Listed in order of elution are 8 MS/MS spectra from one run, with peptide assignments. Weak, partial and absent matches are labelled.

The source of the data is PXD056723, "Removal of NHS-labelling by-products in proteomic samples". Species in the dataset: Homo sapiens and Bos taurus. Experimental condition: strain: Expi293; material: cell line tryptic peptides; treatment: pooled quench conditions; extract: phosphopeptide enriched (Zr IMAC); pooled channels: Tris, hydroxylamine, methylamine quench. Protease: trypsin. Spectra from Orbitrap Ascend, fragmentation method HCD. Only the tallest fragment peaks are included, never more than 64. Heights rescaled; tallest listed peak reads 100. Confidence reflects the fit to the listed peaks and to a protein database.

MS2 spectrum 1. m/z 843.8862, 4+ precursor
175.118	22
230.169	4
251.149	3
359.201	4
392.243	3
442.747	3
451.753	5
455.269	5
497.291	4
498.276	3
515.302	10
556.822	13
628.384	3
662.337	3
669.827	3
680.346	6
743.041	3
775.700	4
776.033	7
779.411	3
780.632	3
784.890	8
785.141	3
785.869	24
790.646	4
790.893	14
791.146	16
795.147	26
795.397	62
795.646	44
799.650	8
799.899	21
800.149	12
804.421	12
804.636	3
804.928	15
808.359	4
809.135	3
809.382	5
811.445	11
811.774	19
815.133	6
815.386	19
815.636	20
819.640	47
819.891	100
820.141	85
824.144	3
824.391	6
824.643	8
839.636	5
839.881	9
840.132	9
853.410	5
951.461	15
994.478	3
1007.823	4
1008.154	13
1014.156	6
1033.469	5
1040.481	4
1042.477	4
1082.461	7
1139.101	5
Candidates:
1. [TMTpro]-SGSGSVGNGSSRYS[Phospho]PSQNS[Phospho]PIHHIPSRR (prob. 0.55)
2. [TMTpro]-SGSGSVGNGSSRYS[Phospho]PS[Phospho]QNSPIHHIPSRR (prob. 0.10)
3. [TMTpro]-SGSGSVGNGS[Phospho]SRYSPSQNS[Phospho]PIHHIPSRR (prob. 0.10)
4. [TMTpro]-SGSGSVGNGSS[Phospho]RYSPSQNS[Phospho]PIHHIPSRR (prob. 0.10)
The fragments leave the site open.
Peak identities for the leading candidate: y1 175.12 | b1 392.24 | y7-H2O^2+ 442.75 | y7^2+ 451.75 | y4-H2O 497.29 | y4-NH3 498.28 | y4 515.30 | y9^2+ 556.82 | y5 628.38 | b5-H2O 662.34 | b5 680.35 | b6 779.41 | y14-H3PO4^2+ 804.42 | y14-H3PO4^2+ isotope 804.93 | y20^3+ 808.36 | p-NH3^4+ 839.64 | p-NH3^4+ isotope 839.88 | p-NH3^4+ 2nd isotope 840.13 | y14^2+ 853.41

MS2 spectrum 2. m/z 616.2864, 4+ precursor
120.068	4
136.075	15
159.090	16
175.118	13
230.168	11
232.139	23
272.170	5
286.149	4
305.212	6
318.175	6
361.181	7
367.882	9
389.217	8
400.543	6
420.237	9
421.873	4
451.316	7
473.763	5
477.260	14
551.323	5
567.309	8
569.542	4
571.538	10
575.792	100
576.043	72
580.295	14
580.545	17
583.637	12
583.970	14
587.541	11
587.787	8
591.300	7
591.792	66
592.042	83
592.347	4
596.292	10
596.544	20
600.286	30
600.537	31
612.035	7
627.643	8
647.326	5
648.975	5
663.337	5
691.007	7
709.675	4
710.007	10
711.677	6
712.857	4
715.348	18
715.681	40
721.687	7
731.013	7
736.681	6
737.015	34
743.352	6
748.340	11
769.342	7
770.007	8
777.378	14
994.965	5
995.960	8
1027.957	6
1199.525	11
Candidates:
1. [TMTpro]-DGWGGYGS[Phospho]DK[TMTpro]RM[Oxidation]SEGR (prob. 0.50)
2. [TMTpro]-DGWGGYGSDK[TMTpro]RM[Oxidation]S[Phospho]EGR (prob. 0.45)
The fragments leave the site open.
Peak identities for the leading candidate: imm. Y 136.08 | imm. W 159.09 | y1 175.12 | y2 232.14 | whole tag 305.21 | y3 361.18 | b1 420.24 | b2 477.26 | p-H3PO4^4+ 591.79 | p-H3PO4^4+ isotope 592.04 | p-CH4SO^4+ 600.29 | p-CH4SO^4+ isotope 600.54 | p-NH3^4+ 612.04 | b3 663.34 | y10-H3PO4^2+ 712.86 | b5 777.38

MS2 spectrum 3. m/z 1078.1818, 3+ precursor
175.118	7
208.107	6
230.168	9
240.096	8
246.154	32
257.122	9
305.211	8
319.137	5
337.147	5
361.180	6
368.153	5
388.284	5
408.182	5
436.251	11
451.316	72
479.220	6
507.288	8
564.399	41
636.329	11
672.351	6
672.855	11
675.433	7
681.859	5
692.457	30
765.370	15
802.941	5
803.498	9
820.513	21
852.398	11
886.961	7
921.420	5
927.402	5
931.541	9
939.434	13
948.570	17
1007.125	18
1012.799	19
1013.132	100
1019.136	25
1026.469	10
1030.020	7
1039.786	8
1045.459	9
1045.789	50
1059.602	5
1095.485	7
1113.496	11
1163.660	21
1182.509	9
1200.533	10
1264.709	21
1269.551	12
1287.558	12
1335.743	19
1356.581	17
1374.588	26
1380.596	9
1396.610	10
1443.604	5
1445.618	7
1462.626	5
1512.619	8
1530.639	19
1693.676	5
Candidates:
1. [TMTpro]-MAEESSSSSSSSS[Phospho]PTAATSQQQQLK[TMTpro] (prob. 0.70)
2. [TMTpro]-MAEESSSSSSSS[Phospho]SPTAATSQQQQLK[TMTpro] (prob. 0.10)
The fragments leave the site open.
Peak identities for the leading candidate: internal QQ 257.12 | whole tag 305.21 | b1 436.25 | y1 451.32 | b2 507.29 | y2 564.40 | b3 636.33 | y3-NH3 675.43 | y3 692.46 | b4 765.37 | y12^2+ 802.94 | y4 820.51 | b5 852.40 | b6-H2O 921.42 | y5-NH3 931.54 | b6 939.43 | y5 948.57 | b7 1026.47 | y6-NH3 1059.60 | b8-H2O 1095.49 | b8 1113.50 | y7 1163.66 | b9-H2O 1182.51 | b9 1200.53 | y8 1264.71 | b10-H2O 1269.55 | b10 1287.56 | y9 1335.74 | b11-H2O 1356.58 | b11 1374.59 | b12-H2O 1443.60 | b13-H3PO4 1530.64

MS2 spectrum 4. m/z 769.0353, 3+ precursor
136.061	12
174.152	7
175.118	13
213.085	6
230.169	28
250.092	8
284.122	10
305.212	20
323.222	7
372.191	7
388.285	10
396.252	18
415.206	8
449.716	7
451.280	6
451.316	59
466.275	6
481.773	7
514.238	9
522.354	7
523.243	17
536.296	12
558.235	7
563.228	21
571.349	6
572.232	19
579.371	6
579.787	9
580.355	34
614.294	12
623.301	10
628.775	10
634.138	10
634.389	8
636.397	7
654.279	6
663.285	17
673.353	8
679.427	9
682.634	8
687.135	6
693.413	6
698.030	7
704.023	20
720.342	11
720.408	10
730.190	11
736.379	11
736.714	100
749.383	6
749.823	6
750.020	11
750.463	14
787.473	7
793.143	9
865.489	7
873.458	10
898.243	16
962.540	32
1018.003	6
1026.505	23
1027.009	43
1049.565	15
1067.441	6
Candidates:
1. [TMTpro]-SSGHS[Phospho]SSELSPDAVEK[TMTpro] (prob. 0.60)
2. [TMTpro]-SSGHSS[Phospho]SELSPDAVEK[TMTpro] (prob. 0.35)
The fragments leave the site open.
Peak identities for the leading candidate: internal PDA 284.12 | whole tag 305.21 | b6-H3PO4^2+ 415.21 | a2 451.28 | y1 451.32 | y6^2+ 481.77 | b8-H3PO4^2+ 523.24 | b3 536.30 | b8-H2O^2+ 563.23 | b8^2+ 572.23 | b9-H3PO4^2+ 579.79 | y2 580.36 | b10-H3PO4^2+ 623.30 | b9^2+ 628.78 | b10-H2O^2+ 663.29 | b4 673.35 | y3 679.43 | p-H3PO4^3+ 736.38 | y4 750.46 | y5 865.49 | y6 962.54 | y7 1049.57

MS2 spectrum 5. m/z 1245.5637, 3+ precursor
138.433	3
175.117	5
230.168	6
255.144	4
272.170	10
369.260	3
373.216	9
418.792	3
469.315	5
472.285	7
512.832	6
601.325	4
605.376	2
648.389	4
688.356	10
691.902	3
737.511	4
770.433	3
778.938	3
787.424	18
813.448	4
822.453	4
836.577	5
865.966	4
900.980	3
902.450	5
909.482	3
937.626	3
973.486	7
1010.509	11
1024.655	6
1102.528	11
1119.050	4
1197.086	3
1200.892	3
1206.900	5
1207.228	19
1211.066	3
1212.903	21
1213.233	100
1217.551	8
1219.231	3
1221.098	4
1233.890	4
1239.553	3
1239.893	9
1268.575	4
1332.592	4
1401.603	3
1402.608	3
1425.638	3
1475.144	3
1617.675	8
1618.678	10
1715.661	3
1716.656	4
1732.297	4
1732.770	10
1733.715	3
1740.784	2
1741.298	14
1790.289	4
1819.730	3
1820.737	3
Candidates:
1. [TMTpro]-K[TMTpro]VTSPSSSSSSSSSDSES[Phospho]DDEADVSEVTPR (prob. 0.90)
2. [TMTpro]-K[TMTpro]VTSPSSSSSSSSSDS[Phospho]ESDDEADVSEVTPR (prob. 0.10)
The fragments leave the site open.
PTMs: a TMTpro tag on the N-terminus, a TMTpro tag on K1 and phosphorylation on S18; Mass error: -3.5 ppm; Cleavages seen: 23 of 29; Order not shown by the fragments: P5-S7, S14-D15, S16-S18
Peak identities for the leading candidate: y1 175.12 | y2-NH3 255.14 | y2 272.17 | b1^2+ 369.26 | y3 373.22 | b2^2+ 418.79 | b3^2+ 469.32 | y4 472.29 | b4^2+ 512.83 | y5 601.33 | b7^2+ 648.39 | y6 688.36 | b8^2+ 691.90 | b1 737.51 | b10^2+ 778.94 | y7 787.42 | b11-H2O^2+ 813.45 | b11^2+ 822.45 | b2 836.58 | b12^2+ 865.97 | y8 902.45 | b13^2+ 909.48 | b3 937.63 | y9 973.49 | b15^2+ 1010.51 | b4 1024.66 | y10 1102.53 | p-H3PO4^3+ 1212.90 | y11 1217.55 | p-H2O^3+ 1239.55 | p-NH3^3+ 1239.89 | y12 1332.59 | y13-H3PO4 1401.60 | y13-H3PO4 isotope 1402.61 | b23-H3PO4^2+ 1425.64 | y15-H3PO4 1617.68 | y15-H3PO4 isotope 1618.68 | y15 1715.66 | y15 isotope 1716.66 | y17-H3PO4 1819.73 | y17-H3PO4 isotope 1820.74

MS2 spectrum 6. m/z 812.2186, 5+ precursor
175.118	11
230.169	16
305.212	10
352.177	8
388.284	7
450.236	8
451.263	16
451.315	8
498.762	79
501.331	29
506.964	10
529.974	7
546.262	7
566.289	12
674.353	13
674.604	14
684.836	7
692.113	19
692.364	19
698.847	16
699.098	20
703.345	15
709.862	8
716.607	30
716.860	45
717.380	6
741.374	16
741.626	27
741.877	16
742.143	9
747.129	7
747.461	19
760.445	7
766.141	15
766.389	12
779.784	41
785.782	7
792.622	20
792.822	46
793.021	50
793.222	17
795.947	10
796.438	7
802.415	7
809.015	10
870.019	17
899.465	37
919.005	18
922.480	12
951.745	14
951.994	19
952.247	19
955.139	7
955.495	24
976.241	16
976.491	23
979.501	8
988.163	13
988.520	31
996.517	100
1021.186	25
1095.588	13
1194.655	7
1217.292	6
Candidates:
1. [TMTpro]-AVK[TMTpro]RPNEDS[Phospho]DEDEEK[TMTpro]GAVVPPVHDIYR (prob. 0.90)
PTMs: a TMTpro tag on the N-terminus, a TMTpro tag on K3, phosphorylation on S9 and a TMTpro tag on K15; Mass error: -5.1 ppm; Cleavages seen: 10 of 26; Order not shown by the fragments: A1-D8, S9-A17, I25-Y26
Peak identities: y1 175.12 | whole tag 305.21 | y5^2+ 352.18 | y7^2+ 450.24 | y3 451.26 | y8^2+ 498.76 | b8^3+ 506.96 | internal PPVHD 546.26 | y4 566.29 | y5 703.35 | p-H3PO4^5+ 792.62 | p-H3PO4^5+ isotope 792.82 | p-H3PO4^5+ 2nd isotope 793.02 | p-H3PO4^5+ 3rd isotope 793.22 | y6 802.42 | y7 899.47 | b17^3+ 955.14 | y8-NH3 979.50 | b18^3+ 988.16 | y8 996.52 | b19^3+ 1021.19 | y9 1095.59 | y10 1194.66

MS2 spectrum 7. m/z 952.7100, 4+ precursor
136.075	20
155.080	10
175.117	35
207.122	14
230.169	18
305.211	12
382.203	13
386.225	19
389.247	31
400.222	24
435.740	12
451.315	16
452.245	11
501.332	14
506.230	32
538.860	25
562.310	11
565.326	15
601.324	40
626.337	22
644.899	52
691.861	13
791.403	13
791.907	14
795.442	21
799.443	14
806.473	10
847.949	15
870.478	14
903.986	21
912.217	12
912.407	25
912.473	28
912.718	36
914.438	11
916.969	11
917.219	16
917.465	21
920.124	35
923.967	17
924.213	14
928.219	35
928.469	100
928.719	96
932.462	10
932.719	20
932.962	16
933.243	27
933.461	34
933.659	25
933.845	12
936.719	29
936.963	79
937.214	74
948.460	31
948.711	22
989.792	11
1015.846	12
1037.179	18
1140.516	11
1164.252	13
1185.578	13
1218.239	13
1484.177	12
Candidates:
1. [Acetyl]-SYGRPPPDVEGM[Oxidation]TSLK[TMTpro]VDNLTY[Phospho]RTSPDTLR (prob. 0.25)
2. [Acetyl]-SYGRPPPDVEGM[Oxidation]TSLK[TMTpro]VDNLTYRTS[Phospho]PDTLR (prob. 0.15)
3. [Acetyl]-SYGRPPPDVEGM[Oxidation]TS[Phospho]LK[TMTpro]VDNLTYRTSPDTLR (prob. 0.10)
The fragments leave the site open.
Peak identities for the leading candidate: imm. Y 136.08 | y1 175.12 | whole tag 305.21 | y3 389.25 | b4 506.23 | y5 601.32 | b8 912.41 | p-H3PO4^4+ 928.22 | y8-NH3 928.47 | p-NH3^4+ 948.46 | p-NH3^4+ isotope 948.71 | b10 1140.52

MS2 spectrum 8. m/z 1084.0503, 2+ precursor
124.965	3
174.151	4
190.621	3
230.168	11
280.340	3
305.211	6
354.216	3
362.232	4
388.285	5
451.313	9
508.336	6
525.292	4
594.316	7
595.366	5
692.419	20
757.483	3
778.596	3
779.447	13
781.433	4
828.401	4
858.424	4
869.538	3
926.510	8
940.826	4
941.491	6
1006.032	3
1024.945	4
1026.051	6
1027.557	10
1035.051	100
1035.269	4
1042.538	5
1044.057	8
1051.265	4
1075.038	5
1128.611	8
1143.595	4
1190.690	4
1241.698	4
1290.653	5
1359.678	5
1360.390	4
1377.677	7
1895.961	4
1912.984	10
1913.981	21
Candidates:
1. [TMTpro]-GYS[Phospho]FSLTTFSPSGK[TMTpro] (prob. 0.75)
2. [TMTpro]-GYSFS[Phospho]LTTFSPSGK[TMTpro] (prob. 0.20)
The fragments leave the site open.
Peak identities for the leading candidate: whole tag 305.21 | b1 362.23 | y1 451.31 | y2 508.34 | b2 525.29 | b3-H3PO4 594.32 | y3 595.37 | y4 692.42 | y5 779.45 | b5-H3PO4 828.40 | y6 926.51 | b6-H3PO4 941.49 | y7 1027.56 | p-H3PO4^2+ 1035.05 | b7-H3PO4 1042.54 | p-H2O^2+ 1075.04 | y8 1128.61 | b8-H3PO4 1143.60 | y9 1241.70 | b9-H3PO4 1290.65 | b10-H3PO4 1377.68